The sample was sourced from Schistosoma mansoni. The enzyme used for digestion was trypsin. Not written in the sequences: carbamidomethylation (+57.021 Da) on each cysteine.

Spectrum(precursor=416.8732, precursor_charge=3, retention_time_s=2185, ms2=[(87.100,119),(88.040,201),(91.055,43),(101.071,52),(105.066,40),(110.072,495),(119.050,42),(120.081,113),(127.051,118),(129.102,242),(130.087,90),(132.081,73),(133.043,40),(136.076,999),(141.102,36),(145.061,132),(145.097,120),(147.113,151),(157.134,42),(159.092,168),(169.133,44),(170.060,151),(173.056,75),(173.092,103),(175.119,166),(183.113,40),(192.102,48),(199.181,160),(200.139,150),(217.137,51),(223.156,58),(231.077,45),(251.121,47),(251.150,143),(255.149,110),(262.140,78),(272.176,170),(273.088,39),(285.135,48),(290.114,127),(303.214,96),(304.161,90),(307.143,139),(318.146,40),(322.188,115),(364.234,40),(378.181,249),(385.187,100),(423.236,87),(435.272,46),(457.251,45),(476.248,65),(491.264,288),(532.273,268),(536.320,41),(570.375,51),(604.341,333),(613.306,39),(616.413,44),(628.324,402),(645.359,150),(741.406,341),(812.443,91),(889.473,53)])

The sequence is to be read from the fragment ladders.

The neutral mass is 1247.598 Da for the 3+ precursor at m/z 416.8732.

From a start of water plus a proton (19.018), the y ions read from the C-terminal end:
y1 147.113: +128.095 = K
y2 307.143: +160.030 = C(+57.02)
y3 378.181: +71.038 = A
y4 491.264: +113.083 = L/I
y5 628.324: +137.060 = H
y6 741.406: +113.082 = L/I
y7 812.443: +71.037 = A
Subtract the last y ion from the whole peptide (MH+): 436.16 = residues not identified by this step

Together the steps give <436.16>ALHLACK, with each open stretch written as its mass. L is written for L/I.

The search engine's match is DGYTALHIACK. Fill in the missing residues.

Gap 436.16 -> DGYT (436.159)
Total: 1247.597 Da calculated, 1247.598 Da from the precursor.

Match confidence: 0.99
Peak identities:
a1: 88.040
imm H: 110.072
y1-H2O: 129.102
y1-NH3: 130.087
imm C(cam): 133.043
imm Y: 136.076
a2: 145.061
TA-CO internal: 145.097
y1: 147.113
b2: 173.056
TA internal: 173.092
LH-CO internal: 223.156
LH internal: 251.150
y2-NH3: 290.114
y2: 307.143
ALH internal: 322.188
LHI internal: 364.234
y3: 378.181
TALH internal: 423.236
ALHI internal: 435.272
y8²⁺: 457.251
y4: 491.264
y5: 628.324
y6: 741.406
y7: 812.443